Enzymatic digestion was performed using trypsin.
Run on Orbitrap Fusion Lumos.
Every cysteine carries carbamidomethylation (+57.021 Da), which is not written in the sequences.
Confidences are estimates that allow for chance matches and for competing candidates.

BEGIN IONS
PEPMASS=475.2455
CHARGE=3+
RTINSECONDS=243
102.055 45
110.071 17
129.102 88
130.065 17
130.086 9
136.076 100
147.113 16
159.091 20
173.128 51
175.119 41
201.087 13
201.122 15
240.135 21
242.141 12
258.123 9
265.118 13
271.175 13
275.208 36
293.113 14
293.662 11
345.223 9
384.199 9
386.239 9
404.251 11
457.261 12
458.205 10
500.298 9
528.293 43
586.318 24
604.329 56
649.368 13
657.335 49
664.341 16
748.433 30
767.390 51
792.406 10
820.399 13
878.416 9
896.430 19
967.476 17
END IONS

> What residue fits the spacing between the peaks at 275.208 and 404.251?
Spacing 129.043 -> glutamate (E), residue mass 129.043.

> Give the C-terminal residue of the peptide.
It is lysine (K).

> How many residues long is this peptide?
Number of residues: 12.

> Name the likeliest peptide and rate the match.
KAAWAEYEAEKK
Reliability: 99%

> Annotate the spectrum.
147.113: y1 | 275.208: y2 | 404.251: y3 | 604.329: y5 | 767.390: y6 | 384.199: y6^2 | 896.430: y7 | 967.476: y8 | 271.175: b3 | 457.261: b4 | 528.293: b5 | 657.335: b6 | 820.399: b7 | 129.102: y1-18 | 130.086: y1-17 | 386.239: y3-18 | 586.318: y5-18 | 293.662: y5-18^2 | 878.416: y7-18 | 500.298: a5 | 792.406: a7 | 201.087: internal-AE | 258.123: internal-AW | 265.118: internal-EY-28 | 293.113: internal-EY | 458.205: internal-AWAE | 102.055: immonium E | 136.076: immonium Y | 159.091: immonium W

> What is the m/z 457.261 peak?
The ion at m/z 457.261 is b4, corresponding to the first 4 residues (KAAW), charge 1+.

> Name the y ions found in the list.
y1, y2, y3, y5, y6, y7 and y8.